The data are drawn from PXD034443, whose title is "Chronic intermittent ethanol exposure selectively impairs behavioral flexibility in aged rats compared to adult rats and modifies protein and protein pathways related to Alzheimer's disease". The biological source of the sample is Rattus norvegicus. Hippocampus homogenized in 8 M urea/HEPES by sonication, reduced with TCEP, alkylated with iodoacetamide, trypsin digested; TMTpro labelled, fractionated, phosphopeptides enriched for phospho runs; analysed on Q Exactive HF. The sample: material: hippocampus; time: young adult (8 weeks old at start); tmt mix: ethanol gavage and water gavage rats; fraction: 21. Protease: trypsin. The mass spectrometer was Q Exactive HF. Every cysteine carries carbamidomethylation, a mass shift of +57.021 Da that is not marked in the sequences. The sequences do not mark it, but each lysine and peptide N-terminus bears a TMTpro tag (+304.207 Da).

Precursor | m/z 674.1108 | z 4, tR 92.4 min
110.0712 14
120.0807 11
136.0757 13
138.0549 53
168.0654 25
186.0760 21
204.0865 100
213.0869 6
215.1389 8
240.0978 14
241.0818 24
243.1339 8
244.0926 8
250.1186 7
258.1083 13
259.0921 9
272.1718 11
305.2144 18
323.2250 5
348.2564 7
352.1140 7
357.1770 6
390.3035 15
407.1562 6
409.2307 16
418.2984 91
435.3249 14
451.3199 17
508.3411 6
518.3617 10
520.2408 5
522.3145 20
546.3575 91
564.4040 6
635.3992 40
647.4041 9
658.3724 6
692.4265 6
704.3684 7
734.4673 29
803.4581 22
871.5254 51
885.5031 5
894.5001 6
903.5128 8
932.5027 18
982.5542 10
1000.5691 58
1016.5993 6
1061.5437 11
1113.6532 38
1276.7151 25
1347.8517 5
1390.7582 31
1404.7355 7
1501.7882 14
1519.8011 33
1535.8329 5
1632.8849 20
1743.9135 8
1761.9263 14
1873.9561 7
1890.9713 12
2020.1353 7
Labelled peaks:
  272.1718 y2 +RP
  409.2307 y3 +H
  522.3145 y4 +L
  635.3992 y5 +L
  734.4673 y6 +V
  871.5254 y7 +H
  1000.5691 y8 +E
  1113.6532 y9 +I
  1276.7151 y10 +Y
  1390.7582 y11 +N
  1519.8011 y12 +E
  1632.8849 y13 +L
  1761.9263 y14 +E
  1890.9713 y15 +E
  418.2984 b1 +L
  546.3575 b2 +Q
  803.4581 b4 +EQ
  932.5027 b5 +E
  1061.5437 b6 +E
  982.5542 y8-18
  1501.7882 y12-18
  1743.9135 y14-18
  1873.9561 y15-17
  658.3724 b3-17
  390.3035 a1
  518.3617 a2
  647.4041 a3
  215.1389 internal-EL-28
  240.0978 internal-QE-18
  241.0818 internal-EE-18
  243.1339 internal-EL
  244.0926 internal-EN
  258.1083 internal-QE
  259.0921 internal-EE
  357.1770 internal-LEN
  407.1562 internal-ENY
  520.2408 internal-LENY
  110.0712 H immonium
  136.0757 Y immonium
  305.2144 cleaved tag
Proposed peptide: LQEQEELENYIEHVLLHRP
Est. probability: 99%
Lower-ranked matches: none in contention
Formula: C114[13C]7H190N30[15N]2O37 | Theoretical neutral mass: 2692.4145 Da | Precursor mass error: -0.2 ppm | Matched intensity: 71% | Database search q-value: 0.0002 | From protein: Neurosecretory protein VGF (Vgf, P20156) | Location: 599-617 | Protein's organism: Rattus norvegicus | Neutral mass: 2692.414 Da | Stretches of unproven order: E3-Q4, R18-P19